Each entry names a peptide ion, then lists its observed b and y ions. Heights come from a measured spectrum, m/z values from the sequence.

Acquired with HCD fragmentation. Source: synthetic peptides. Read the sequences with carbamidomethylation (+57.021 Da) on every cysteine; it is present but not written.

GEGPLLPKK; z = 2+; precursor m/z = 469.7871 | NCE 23
{147.113, 11} (y1+)
{187.071, 26} (b2+)
{244.093, 9} (b3+)
{275.208, 2} (y2+)
{348.244, 13} (y6++)
{372.261, 34} (y3+)
{376.755, 100} (y7++)
{441.276, 6} (y8++)
{454.230, 5} (b5+)
{485.345, 12} (y4+)
{567.314, 17} (b6+)
{598.429, 3} (y5+)
{695.481, 13} (y6+)
{752.503, 41} (y7+)
{792.461, 2} (b8+)

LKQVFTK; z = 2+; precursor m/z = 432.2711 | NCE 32
{147.113, 100} (y1+)
{242.186, 23} (b2+)
{248.160, 43} (y2+)
{359.218, 5} (b6++)
{370.245, 18} (b3+)
{375.729, 37} (y6++)
{395.229, 52} (y3+)
{469.313, 4} (b4+)
{494.297, 26} (y4+)
{616.382, 4} (b5+)
{622.356, 73} (y5+)
{717.429, 3} (b6+)
{750.451, 42} (y6+)

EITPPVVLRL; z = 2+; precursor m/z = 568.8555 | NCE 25
{132.102, 1} (y1+)
{243.134, 9} (b2+)
{288.203, 2} (y2+)
{344.182, 7} (b3+)
{348.742, 3} (y6++)
{397.268, 100} (y7++)
{401.287, 3} (y3+)
{441.234, 1} (b4+)
{447.792, 23} (y8++)
{500.355, 6} (y4+)
{503.308, 1} (b9++)
{599.424, 1} (y5+)
{637.356, 1} (b6+)
{696.477, 11} (y6+)
{736.424, 1} (b7+)
{793.529, 26} (y7+)
{894.577, 13} (y8+)